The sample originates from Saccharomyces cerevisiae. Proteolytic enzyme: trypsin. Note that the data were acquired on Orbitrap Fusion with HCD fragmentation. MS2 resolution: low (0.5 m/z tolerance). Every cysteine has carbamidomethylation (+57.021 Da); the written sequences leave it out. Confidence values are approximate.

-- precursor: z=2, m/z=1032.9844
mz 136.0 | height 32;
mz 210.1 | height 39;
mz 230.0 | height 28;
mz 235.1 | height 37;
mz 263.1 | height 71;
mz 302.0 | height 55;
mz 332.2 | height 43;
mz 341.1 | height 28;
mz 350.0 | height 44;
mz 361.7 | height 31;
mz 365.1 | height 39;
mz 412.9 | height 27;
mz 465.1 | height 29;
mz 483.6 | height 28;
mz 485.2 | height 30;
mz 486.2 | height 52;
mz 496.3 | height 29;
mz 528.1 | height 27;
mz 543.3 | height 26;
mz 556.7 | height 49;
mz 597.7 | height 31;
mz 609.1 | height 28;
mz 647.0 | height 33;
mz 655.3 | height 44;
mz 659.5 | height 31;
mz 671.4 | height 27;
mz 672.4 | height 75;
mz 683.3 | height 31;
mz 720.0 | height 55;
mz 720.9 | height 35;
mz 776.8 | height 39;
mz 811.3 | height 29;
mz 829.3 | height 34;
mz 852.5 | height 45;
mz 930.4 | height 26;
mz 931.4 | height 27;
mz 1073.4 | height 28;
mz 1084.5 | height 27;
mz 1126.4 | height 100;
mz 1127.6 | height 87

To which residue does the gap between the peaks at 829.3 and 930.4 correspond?
That is a gap of 101.1, so it matches threonine (T) (residue mass 101.0).

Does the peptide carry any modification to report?
Yes: a heavy SILAC label on K18.

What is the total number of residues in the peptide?
Residue count: 18.

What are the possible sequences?
YVSYNPSQPVTENTSNEK[Label:13C(6)15N(2)] (0.99)

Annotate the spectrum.
235.1  a2
263.1  b2
350.0  b3
485.2  y4
609.1  b5-H2O
671.4  y12^2
720.0  y13^2
776.8  y14^2
811.3  b7
829.3  y7
930.4  y8
1126.4  y10
1127.6  y10 iso1

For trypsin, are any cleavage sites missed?
Zero.

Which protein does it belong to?
Bud site selection protein 3 (BUD3, P25558), residues 964 to 981.

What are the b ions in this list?
b2, b3 and b7.

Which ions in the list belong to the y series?
y4, y7, y8, y10, y12, y13 and y14.